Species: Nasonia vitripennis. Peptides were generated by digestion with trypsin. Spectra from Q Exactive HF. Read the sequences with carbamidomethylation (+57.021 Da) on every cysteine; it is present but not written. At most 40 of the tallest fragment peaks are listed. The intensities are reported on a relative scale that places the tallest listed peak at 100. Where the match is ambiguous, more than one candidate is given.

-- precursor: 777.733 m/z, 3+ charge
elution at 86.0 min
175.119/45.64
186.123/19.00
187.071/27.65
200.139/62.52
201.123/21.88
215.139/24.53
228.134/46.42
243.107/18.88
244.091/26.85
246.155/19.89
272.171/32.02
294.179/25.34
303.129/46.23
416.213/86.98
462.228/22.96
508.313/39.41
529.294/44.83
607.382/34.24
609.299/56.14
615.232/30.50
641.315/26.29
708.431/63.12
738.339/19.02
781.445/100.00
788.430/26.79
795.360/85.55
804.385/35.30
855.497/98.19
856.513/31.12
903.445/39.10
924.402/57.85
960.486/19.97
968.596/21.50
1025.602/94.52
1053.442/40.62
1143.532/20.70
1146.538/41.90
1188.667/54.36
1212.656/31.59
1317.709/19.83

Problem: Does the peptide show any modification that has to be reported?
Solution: None to report.

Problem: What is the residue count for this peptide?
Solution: Length: 20 residues.

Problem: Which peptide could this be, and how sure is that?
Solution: {"SSQLINQDQEYGLFTVTLFK": 0.99}

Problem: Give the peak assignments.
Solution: 855.50 -> y7; 1025.60 -> y9; 416.21 -> b4; 708.43 -> y6; 1188.67 -> y10; 303.13 -> b3; 529.29 -> b5; 508.31 -> y4; 607.38 -> y5; 294.18 -> y2; 1143.53 -> b10; 1317.71 -> y11

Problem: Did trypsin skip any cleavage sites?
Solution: Missed sites: 0.

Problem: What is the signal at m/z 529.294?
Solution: The peak at m/z 529.294 is assigned to b5, which represents the first 5 residues (SSQLI), charge 1+.

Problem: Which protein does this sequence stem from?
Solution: V-type proton ATPase subunit C (A0A7M7QAH8), residues 479 to 498 (other genes whose proteins hold it: 1).